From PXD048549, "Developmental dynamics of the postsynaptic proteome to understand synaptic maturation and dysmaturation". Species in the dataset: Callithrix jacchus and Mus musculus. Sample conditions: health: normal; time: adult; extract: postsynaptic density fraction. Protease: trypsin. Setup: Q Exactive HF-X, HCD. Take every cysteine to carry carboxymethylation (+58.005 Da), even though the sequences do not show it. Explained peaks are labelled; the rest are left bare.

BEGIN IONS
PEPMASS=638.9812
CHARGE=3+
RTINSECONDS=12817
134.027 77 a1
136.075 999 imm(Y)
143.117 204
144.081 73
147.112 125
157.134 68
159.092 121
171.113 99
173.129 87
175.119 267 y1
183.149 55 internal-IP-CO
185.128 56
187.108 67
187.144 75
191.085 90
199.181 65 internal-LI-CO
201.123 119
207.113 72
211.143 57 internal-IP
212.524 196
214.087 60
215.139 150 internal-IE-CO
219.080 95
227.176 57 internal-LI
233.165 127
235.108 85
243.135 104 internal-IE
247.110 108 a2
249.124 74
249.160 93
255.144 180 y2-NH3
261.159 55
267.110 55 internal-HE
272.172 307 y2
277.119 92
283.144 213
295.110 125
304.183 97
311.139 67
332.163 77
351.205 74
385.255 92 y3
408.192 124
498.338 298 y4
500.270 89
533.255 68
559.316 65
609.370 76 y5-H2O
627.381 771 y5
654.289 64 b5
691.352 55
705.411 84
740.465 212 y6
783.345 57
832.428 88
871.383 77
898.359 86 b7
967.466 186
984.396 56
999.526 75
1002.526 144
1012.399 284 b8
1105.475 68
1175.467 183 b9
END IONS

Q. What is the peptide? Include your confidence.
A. CLIHEEDNYIELIPR
Estimated confidence: 99%

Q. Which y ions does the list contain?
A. y1, y2, y3, y4, y5 and y6.

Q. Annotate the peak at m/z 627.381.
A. The ion observed at m/z 627.381 is y5. It represents the last 5 residues (ELIPR), charge 1+.

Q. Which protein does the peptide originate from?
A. NACHT and WD repeat domain-containing protein 2 (Nwd2, Q6P5U7, Mus musculus), residues 558 to 572 (other genes whose proteins hold it: 1).

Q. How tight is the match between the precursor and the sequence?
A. The m/z calculates to 638.9804, so the error is +1.3 ppm.